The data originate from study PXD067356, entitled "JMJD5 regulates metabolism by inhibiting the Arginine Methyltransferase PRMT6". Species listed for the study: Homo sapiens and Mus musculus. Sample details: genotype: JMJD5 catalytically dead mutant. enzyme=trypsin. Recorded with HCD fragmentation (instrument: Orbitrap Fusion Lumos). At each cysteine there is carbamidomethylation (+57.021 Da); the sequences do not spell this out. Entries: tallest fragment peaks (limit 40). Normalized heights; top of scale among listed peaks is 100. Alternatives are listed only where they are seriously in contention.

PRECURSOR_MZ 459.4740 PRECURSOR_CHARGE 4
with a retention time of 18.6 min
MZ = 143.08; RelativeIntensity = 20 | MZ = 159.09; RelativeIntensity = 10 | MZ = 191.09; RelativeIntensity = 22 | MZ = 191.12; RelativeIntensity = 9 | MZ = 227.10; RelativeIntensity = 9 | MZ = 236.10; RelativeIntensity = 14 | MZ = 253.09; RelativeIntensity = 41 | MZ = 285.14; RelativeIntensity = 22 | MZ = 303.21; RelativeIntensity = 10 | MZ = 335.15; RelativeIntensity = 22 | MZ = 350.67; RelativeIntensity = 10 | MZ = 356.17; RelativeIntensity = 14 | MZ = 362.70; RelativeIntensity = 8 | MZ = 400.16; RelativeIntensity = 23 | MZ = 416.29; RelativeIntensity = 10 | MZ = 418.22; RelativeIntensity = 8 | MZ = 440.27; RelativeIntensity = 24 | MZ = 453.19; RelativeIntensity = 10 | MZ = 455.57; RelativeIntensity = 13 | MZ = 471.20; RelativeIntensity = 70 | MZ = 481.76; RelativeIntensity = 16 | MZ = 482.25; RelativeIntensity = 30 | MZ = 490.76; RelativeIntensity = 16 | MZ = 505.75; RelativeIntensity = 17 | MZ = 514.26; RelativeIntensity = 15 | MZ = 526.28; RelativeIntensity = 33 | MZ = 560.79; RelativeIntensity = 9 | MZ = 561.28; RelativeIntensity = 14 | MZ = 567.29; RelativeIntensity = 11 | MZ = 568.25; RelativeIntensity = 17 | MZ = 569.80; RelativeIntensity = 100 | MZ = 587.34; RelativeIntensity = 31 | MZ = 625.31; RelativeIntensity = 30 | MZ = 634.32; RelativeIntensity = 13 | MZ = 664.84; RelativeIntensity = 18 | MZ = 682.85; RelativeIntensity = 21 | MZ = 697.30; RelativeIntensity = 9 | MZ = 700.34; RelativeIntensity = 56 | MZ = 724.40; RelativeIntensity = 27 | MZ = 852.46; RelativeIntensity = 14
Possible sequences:
  AFHDPESAQQHFHRK - 0.99
Modifications: none
Calculated mass: 1833.8659 Da
Precursor error: +0.5 ppm
Cleavages seen: 11 of 14
Organism: Homo sapiens
Neutral mass: 1833.867 Da
Order not fixed by the main ion series: A1-H3, R14-K15
Peaks accounted for: 303.21: y(2)+, 440.27: y(3)+, 587.34: y(4)+, 724.40: y(5)+, 362.70: y(5)++, 852.46: y(6)+, 490.76: y(7)++, 526.28: y(8)++, 569.80: y(9)++, 634.32: y(10)++, 682.85: y(11)++, 455.57: y(11)+++, 356.17: b(3)+, 471.20: b(4)+, 236.10: b(4)++, 568.25: b(5)+, 697.30: b(6)+, 418.22: y(6)-NH3++, 482.25: y(7)-NH3++, 560.79: y(9)-H2O++, 561.28: y(9)-NH3++, 625.31: y(10)-H2O++, 453.19: b(4)-H2O+, 191.12: a(2)+, 227.10: internal PE, 253.09: internal HD, 285.14: internal FH, 400.16: internal FHD